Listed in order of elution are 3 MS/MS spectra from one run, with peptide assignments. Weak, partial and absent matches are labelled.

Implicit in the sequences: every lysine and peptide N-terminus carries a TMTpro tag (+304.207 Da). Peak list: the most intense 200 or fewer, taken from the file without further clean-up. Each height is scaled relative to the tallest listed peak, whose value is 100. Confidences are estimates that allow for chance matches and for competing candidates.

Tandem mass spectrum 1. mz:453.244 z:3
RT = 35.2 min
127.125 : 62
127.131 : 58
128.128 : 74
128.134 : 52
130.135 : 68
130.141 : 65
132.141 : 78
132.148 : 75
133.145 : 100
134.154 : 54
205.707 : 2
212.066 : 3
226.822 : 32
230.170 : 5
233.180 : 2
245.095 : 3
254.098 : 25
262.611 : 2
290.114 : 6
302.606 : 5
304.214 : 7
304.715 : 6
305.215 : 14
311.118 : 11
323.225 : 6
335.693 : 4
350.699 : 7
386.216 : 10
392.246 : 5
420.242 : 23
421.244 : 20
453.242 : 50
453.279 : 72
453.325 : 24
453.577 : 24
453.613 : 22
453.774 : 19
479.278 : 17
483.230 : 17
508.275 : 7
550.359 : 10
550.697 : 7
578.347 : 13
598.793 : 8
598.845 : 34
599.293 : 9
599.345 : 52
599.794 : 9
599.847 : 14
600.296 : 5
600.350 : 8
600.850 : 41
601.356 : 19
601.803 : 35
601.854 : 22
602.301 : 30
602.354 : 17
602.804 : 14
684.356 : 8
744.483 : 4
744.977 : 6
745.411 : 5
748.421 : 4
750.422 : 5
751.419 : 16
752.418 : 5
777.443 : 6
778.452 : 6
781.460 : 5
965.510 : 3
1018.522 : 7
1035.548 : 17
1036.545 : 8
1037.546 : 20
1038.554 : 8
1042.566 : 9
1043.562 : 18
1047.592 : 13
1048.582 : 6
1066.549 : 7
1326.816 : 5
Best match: not identified

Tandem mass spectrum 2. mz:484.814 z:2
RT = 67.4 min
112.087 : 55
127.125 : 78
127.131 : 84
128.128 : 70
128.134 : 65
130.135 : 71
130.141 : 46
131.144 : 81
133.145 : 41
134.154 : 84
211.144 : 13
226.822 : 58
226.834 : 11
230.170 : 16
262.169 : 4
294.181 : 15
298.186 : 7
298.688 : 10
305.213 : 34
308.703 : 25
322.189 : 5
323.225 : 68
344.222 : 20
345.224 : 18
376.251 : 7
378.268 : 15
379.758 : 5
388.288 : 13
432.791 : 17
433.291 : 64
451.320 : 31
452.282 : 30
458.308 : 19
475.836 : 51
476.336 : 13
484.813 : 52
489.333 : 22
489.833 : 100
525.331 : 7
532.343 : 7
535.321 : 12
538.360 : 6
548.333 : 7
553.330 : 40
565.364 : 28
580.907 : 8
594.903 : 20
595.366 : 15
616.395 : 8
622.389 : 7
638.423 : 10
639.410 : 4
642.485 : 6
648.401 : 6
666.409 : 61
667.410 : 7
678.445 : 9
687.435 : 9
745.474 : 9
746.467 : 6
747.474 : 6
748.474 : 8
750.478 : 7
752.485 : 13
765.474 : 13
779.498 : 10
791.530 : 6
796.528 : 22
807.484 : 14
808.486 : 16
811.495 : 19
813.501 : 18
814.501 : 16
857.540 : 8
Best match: no confident match

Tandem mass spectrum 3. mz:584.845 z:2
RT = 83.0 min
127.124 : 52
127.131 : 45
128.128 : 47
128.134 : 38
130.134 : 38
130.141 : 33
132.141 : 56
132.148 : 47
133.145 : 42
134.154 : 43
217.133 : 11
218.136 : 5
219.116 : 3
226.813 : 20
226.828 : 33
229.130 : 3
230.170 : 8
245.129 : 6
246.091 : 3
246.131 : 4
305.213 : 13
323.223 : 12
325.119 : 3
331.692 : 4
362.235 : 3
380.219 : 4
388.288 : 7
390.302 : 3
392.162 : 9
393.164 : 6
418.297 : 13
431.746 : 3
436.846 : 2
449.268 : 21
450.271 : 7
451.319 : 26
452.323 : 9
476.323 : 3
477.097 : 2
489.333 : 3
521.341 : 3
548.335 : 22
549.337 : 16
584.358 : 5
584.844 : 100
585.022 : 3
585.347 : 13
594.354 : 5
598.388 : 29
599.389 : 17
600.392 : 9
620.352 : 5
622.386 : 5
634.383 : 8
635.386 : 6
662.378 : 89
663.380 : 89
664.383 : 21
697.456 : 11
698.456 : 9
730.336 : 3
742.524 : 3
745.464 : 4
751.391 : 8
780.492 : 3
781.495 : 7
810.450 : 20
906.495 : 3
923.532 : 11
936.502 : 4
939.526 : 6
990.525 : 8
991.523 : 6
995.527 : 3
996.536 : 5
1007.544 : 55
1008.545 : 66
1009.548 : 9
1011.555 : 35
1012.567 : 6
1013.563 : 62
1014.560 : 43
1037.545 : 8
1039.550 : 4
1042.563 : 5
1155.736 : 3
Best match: LMNFLAR - likely
Peak identities:
  127.124 tag reporter
  127.131 tag reporter
  128.128 tag reporter
  128.134 tag reporter
  130.134 tag reporter
  130.141 tag reporter
  132.141 tag reporter
  132.148 tag reporter
  133.145 tag reporter
  134.154 tag reporter
  229.130 y2-NH3
  305.213 cleaved tag
  390.302 a1
  418.297 b1
  521.341 a2
  584.844 prec²⁺
  585.347 prec²⁺ 13C
  620.352 y5
  663.380 b3
  664.383 b3 13C
  751.391 y6
  810.450 b4
  923.532 b5

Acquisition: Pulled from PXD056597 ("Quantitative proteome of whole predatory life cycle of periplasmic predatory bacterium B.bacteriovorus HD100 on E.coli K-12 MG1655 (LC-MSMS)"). Species sampled: Bdellovibrio bacteriovorus HD100. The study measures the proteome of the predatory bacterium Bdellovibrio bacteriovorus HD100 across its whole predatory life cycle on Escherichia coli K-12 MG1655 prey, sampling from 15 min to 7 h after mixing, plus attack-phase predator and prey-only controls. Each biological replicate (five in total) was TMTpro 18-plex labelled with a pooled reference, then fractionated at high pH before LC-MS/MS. Recorded for this sample: strain: HD100 and K-12 MG1655; material: cell pellet; genotype: wild type; medium: Ca/HEPES buffer. Protein cleavage by trypsin. Spectrometer: Orbitrap Fusion Lumos.